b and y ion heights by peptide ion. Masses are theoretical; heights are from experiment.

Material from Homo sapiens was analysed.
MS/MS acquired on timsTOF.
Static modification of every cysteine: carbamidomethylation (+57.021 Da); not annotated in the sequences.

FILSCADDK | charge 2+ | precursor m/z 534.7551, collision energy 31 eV
261.160 27 b2+
262.140 7 y2+
374.244 32 b3+
377.167 34 y3+
448.204 34 y4+
461.276 7 b4+
608.234 38 y5+
695.266 85 y6+
808.351 100 y7+
921.435 16 y8+

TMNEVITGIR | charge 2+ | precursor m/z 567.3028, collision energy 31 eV
446.272 58 y4+
476.181 52 b4+
559.356 100 y5+
575.249 40 b5+
658.425 49 y6+
901.510 48 y8+

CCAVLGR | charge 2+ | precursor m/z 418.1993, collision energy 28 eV
232.140 100 y2+
321.069 55 b2+
345.224 65 y3+
392.106 41 b3+
444.293 46 y4+
491.174 45 b4+
515.330 51 y5+
675.361 78 y6+

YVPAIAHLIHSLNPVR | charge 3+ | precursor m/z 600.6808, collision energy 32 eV
263.139 40 b2+
371.240 64 y3+
431.229 55 b4+
485.283 40 y4+
524.817 69 y9++
593.346 49 y10++
598.367 46 y5+
628.865 89 y11++
685.399 52 y6+
685.407 45 y12++
720.925 82 y13++
769.452 100 y14++
822.458 16 y7+
935.542 18 y8+
1048.626 37 y9+
1185.685 20 y10+

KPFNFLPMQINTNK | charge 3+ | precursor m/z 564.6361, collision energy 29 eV
473.245 49 y8++
487.266 41 b4+
589.330 35 y5+
634.335 28 b5+
717.389 100 y6+
747.419 27 b6+
945.482 13 y8+
975.512 25 b8+
1103.571 19 b9+

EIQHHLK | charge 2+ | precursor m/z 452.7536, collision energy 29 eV
397.256 100 y3+
508.251 15 b4+
534.315 83 y4+
645.310 71 b5+
662.373 76 y5+
758.394 20 b6+
775.457 76 y6+

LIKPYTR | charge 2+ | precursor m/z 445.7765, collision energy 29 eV
276.167 15 y2+
439.230 15 y3+
536.283 100 y4+
664.378 66 y5+
716.434 2 b6+
777.462 23 y6+

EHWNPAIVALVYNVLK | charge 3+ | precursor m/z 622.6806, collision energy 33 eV
359.265 88 y3+
368.224 77 y6++
424.706 95 b7++
453.188 49 b3+
473.308 45 y4+
474.240 79 b8++
567.231 73 b4+
664.284 40 b5+
735.321 43 b6+
735.440 39 y6+
848.405 57 b7+
848.524 57 y7+
919.561 100 y8+
947.473 48 b8+
1018.630 50 y9+

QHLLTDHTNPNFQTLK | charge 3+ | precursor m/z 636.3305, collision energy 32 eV
266.125 52 b2+
379.209 23 b3+
492.293 39 b4+
636.310 25 b11++
636.372 59 y5+
708.367 91 b6+
750.414 36 y6+
764.891 100 y13++
821.433 39 y14++
847.467 85 y7+

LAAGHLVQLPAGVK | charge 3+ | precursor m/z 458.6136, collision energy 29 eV
303.203 100 y3+
374.240 51 y4+
450.246 34 b5+
471.293 66 y5+
531.327 34 y10++
559.838 43 y11++
563.330 60 b6+
584.377 57 y6+
595.356 58 y12++
630.875 47 y13++
662.398 27 b7+
712.435 37 y7+
790.457 32 b8+
811.504 61 y8+
924.588 43 y9+

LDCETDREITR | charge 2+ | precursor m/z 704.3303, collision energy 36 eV
389.149 33 b3+
389.251 73 y3+
518.192 74 b4+
619.239 82 b5+
674.394 61 y5+
734.266 59 b6+
789.421 49 y6+
890.367 41 b7+
1132.494 100 b9+

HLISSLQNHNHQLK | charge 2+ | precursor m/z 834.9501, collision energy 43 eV
251.150 100 b2+
364.234 57 b3+
388.255 23 y3+
451.266 52 b4+
639.357 51 y5+
651.382 47 b6+
776.416 69 y6+
1018.518 29 y8+
1131.602 84 y9+
1281.645 84 b11+
1305.666 51 y11+
1418.750 69 y12+

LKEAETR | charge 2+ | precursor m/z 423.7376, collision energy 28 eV
371.229 50 b3+
405.209 49 y3+
476.246 49 y4+
571.309 72 b5+
605.289 100 y5+
672.356 23 b6+
733.384 41 y6+